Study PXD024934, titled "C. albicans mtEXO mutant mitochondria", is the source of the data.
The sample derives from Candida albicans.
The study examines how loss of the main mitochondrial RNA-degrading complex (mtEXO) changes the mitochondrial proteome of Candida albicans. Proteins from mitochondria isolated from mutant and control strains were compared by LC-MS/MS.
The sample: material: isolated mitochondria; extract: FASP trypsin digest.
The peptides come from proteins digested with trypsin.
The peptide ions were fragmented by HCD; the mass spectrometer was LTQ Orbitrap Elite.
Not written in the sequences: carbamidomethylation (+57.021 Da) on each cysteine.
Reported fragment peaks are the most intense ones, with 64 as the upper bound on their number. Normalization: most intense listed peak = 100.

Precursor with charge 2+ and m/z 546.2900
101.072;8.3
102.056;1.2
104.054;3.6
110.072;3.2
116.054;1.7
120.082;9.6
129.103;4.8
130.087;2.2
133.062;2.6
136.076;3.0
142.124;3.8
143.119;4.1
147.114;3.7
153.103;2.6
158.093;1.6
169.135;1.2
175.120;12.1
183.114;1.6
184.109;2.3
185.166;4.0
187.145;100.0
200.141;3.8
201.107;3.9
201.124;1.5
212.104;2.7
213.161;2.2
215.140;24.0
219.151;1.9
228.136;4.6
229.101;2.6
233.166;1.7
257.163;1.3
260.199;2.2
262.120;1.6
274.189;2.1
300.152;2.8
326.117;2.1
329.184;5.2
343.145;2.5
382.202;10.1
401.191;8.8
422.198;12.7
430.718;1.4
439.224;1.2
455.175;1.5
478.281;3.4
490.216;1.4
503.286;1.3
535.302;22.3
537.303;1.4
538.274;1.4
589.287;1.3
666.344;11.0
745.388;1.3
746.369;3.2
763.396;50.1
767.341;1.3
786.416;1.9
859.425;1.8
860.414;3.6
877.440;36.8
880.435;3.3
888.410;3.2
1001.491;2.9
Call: TINPMGGFVR
How sure: 99%
Next best: nothing close
Molecular formula: C48H78N14O13S | Precursor error: +5.6 ppm | Intensity explained: 75% | Order taken from the database: T1-I2, G7-F8
Assignments:
187.145,a2
763.396,y7
877.440,y8
215.140,b2
535.302,y5
175.120,y1
666.344,y6
382.202,y7 2+
120.082,imm(F)
329.184,b3
228.136,IN internal
201.107,PM-CO internal
200.141,IN-CO internal
860.414,y8-NH3
104.054,imm(M)
478.281,y4
746.369,y7-NH3
212.104,NP internal
229.101,PM internal
343.145,NPM internal
184.109,NP-CO internal
274.189,y2
158.093,y1-NH3
262.120,GGF internal
490.216,PMGGF internal
589.287,PMGGFV internal
257.163,y2-NH3
439.224,y8 2+